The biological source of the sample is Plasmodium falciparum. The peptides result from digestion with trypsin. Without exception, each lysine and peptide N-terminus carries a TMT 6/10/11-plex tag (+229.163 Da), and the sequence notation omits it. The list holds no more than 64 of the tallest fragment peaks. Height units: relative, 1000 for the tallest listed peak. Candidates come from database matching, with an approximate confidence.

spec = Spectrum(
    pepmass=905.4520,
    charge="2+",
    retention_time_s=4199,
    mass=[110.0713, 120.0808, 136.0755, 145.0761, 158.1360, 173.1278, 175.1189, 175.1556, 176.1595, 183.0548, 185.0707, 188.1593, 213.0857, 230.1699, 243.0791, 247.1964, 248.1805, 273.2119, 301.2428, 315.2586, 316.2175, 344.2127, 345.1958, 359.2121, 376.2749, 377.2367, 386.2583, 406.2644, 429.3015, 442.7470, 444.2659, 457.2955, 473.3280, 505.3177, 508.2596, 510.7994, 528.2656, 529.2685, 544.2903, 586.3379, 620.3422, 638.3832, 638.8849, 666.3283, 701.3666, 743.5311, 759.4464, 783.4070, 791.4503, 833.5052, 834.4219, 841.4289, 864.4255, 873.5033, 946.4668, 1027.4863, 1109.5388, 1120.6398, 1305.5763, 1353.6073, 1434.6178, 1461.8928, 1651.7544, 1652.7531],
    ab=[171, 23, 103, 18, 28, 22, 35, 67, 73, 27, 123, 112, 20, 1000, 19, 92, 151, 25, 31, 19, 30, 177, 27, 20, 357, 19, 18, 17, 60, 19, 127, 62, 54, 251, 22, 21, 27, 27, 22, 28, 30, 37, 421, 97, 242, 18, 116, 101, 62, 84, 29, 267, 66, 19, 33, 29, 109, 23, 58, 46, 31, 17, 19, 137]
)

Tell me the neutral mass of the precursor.
1808.889 Da, obtained as 2 × (m/z − 1.00728).

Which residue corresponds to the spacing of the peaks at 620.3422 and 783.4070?
It works out to 163.0648, which fits tyrosine (Y) (residue mass 163.0633).

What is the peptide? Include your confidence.
NIEDYYYDEK [very high, 99%]

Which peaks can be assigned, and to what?
136.0755 = immonium Y, 230.1699 = intact tag, 316.2175 = a1, 344.2127 = b1, 376.2749 = y1, 429.3015 = a2, 457.2955 = b2, 505.3177 = y2, 586.3379 = b3, 620.3422 = y3, 701.3666 = b4, 783.4070 = y4, 864.4255 = b5, 946.4668 = y5, 1027.4863 = b6, 1109.5388 = y6, 1305.5763 = b8, 1353.6073 = y8, 1434.6178 = b9

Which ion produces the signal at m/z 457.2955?
That's b2 at m/z 457.2955, in other words the first 2 residues (NI), charge 1+.

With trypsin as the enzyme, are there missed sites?
Missed sites: 0.

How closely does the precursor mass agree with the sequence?
Using the theoretical m/z of 905.4510, one obtains an error of +1.1 ppm.

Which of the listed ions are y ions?
y1, y2, y3, y4, y5, y6 and y8.